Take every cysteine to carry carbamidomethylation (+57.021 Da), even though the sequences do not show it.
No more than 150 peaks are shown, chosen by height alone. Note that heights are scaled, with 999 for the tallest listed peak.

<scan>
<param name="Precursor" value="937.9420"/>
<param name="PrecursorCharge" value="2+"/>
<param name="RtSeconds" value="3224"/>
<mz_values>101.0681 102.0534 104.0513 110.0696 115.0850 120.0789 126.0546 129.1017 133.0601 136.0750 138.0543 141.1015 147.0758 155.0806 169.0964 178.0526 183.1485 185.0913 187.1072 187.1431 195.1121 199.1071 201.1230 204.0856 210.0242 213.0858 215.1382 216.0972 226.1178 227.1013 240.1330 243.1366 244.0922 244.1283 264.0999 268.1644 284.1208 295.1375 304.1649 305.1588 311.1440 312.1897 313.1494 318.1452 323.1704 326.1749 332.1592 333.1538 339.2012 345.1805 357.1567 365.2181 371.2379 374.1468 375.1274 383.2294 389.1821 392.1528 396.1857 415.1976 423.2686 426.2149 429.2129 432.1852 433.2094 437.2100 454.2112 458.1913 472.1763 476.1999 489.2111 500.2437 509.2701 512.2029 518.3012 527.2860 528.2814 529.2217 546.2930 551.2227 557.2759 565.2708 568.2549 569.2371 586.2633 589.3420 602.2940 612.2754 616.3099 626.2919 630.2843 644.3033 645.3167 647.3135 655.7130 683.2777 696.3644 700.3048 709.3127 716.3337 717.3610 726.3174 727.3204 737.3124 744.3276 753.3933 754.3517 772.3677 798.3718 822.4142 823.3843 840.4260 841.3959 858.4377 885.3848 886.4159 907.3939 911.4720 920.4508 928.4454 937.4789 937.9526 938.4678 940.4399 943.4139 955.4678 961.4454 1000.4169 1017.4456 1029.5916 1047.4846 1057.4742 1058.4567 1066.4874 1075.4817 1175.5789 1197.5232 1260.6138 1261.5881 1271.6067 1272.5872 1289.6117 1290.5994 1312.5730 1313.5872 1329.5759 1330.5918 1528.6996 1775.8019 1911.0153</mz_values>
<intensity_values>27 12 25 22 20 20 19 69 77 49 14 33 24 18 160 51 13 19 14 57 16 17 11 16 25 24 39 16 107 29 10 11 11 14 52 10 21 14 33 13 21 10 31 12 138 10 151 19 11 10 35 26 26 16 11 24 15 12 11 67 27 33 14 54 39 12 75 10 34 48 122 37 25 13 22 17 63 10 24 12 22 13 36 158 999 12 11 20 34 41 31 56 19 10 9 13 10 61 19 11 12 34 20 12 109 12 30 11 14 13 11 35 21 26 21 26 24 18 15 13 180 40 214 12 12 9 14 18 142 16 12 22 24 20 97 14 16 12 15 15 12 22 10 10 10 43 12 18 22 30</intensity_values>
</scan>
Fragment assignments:
mz,ion
133.0601,y(1) +N
264.0999,y(2) +M
392.1528,y(3) +Q
489.2111,y(4) +P
586.2633,y(5) +P
700.3048,y(6) +N
1017.4456,y(9) +PGY
1329.5759,y(13)
215.1382,b(2) +TI
312.1897,b(3) +P
383.2294,b(4) +A
546.2930,b(5) +Y
858.4377,b(9)
1175.5789,b(12) +PGY
1289.6117,b(13) +N
374.1468,y(3)-H2O
375.1274,y(3)-NH3
569.2371,y(5)-NH3
683.2777,y(6)-NH3
1000.4169,y(9)-NH3
1312.5730,y(13)-NH3
365.2181,b(4)-H2O
528.2814,b(5)-H2O
696.3644,b(7)-H2O
753.3933,b(8)-H2O
840.4260,b(9)-H2O
1271.6067,b(13)-H2O
1272.5872,b(13)-NH3
187.1431,a(2)
141.1015,internal-PA-CO
155.0806,internal-PG
169.0964,internal-PA
185.0913,internal-SP
195.1121,internal-PP
216.0972,internal-AGS
226.1178,internal-PQ
313.1494,internal-PAGS
318.1452,internal-PGY
323.1704,internal-PPQ
332.1592,internal-PAY
357.1567,internal-PQM
389.1821,internal-YPAG
429.2129,internal-PAYP
432.1852,internal-PGYN
437.2100,internal-NPPQ
454.2112,internal-PPQM
626.2919,internal-PGYNPP
104.0513,M immonium
136.0750,Y immonium
1313.5872,y(13)-NH3 isotope
Sequence: TIPAYPAGSPGYNPPQMN
Estimated probability: 99%
Calculated monoisotopic mass: 1873.8669 Da
Error: +1.4 ppm
Source protein: Galectin-4 (Lgals4, Q8K419)
Protein's organism: Mus musculus

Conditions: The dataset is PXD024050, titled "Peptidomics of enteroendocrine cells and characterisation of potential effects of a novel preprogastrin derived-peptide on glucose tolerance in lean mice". The analysed material came from Mus musculus. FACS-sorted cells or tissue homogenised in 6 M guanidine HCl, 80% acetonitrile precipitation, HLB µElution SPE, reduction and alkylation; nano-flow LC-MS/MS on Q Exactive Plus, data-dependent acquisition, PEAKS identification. Prep note: protease digestion skipped.